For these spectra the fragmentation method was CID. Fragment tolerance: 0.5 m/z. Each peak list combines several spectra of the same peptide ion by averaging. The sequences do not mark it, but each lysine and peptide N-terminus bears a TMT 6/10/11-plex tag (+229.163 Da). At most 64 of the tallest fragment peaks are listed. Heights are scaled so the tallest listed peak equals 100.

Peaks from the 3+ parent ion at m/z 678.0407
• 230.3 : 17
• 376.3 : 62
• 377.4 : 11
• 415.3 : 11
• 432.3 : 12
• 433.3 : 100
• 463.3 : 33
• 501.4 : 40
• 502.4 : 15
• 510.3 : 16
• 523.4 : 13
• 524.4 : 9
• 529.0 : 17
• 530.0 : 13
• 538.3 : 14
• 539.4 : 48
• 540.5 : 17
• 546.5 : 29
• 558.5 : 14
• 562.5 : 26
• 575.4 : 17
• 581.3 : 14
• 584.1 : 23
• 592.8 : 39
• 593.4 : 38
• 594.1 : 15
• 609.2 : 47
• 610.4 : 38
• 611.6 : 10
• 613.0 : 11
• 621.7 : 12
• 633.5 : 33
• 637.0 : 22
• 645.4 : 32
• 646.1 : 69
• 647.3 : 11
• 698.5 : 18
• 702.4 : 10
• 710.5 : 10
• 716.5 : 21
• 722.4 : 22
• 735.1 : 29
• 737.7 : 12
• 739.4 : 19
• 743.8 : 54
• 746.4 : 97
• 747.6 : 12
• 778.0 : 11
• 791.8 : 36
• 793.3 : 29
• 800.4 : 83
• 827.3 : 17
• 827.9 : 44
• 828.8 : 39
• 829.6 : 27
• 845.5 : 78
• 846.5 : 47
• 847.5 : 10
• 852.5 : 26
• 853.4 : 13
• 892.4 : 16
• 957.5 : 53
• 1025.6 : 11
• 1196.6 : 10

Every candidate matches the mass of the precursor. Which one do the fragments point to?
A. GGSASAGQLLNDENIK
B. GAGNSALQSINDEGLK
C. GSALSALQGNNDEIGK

GSALSALQGNNDEIGK, listed as C. How many b and y ions does each candidate match? 7 for A, 5 for B and 11 for C.

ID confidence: very strong, 99%
Assigned peaks: 376.3: y1, 377.4: y1 iso1, 415.3: y2-H2O or b7²⁺, 433.3: y2, 538.3: y8²⁺, 546.5: y3, 558.5: b4, 613.0: b11-H2O²⁺, 621.7: b11²⁺, 645.4: b5, 698.5: b6-H2O, 716.5: b6, 735.1: b13-H2O²⁺, 743.8: b13²⁺, 800.4: b14²⁺, 957.5: b8